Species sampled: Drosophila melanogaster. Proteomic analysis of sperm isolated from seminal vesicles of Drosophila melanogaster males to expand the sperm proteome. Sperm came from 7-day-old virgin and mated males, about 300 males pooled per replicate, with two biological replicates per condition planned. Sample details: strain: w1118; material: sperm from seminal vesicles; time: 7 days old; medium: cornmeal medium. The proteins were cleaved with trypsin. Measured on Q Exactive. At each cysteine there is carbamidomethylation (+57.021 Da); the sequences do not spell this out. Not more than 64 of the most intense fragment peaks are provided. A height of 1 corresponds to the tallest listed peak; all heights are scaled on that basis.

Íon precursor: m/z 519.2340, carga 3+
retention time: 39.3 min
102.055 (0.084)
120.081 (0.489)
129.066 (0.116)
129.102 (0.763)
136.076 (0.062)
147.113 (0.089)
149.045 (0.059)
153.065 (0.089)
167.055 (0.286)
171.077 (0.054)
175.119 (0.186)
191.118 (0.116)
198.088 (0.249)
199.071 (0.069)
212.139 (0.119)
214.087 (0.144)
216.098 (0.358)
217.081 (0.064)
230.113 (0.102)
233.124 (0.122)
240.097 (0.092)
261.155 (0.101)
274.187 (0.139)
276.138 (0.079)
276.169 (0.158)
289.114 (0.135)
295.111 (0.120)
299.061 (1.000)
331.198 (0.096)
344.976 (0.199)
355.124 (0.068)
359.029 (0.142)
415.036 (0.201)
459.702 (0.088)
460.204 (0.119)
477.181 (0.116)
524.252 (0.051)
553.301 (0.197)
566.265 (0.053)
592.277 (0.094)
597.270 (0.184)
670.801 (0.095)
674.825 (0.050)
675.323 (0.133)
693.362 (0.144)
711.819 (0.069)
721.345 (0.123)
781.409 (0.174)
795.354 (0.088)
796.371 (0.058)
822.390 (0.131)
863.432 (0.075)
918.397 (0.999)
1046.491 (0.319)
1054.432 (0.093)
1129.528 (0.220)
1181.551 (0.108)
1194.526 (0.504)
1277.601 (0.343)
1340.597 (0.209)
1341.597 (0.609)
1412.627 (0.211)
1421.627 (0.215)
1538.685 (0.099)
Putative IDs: {"GSAFM[+15.9949]KPCEEEVR": "high, 99%"}
Mods: oxidation on M5; Precursor error: -0.3 ppm; Backbone bonds with an ion: 6 of 12; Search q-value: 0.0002; Protein match: Dynein heavy chain at 62B (Dhc62B, Q7KVA7); Protein positions: 896-908; Order taken from the database: G1-A3, P7-E11
Assigned peaks: {"y1": 175.119, "y2": 274.187, "y7": 918.397, "y7²⁺": 459.702, "y8": 1046.491, "y9²⁺": 597.270, "y10": 1340.597, "y10²⁺": 670.801, "b3": 216.098, "y9-CH4SO": 1129.528, "b3-H2O": 198.088, "immonium E": 102.055, "immonium F": 120.081}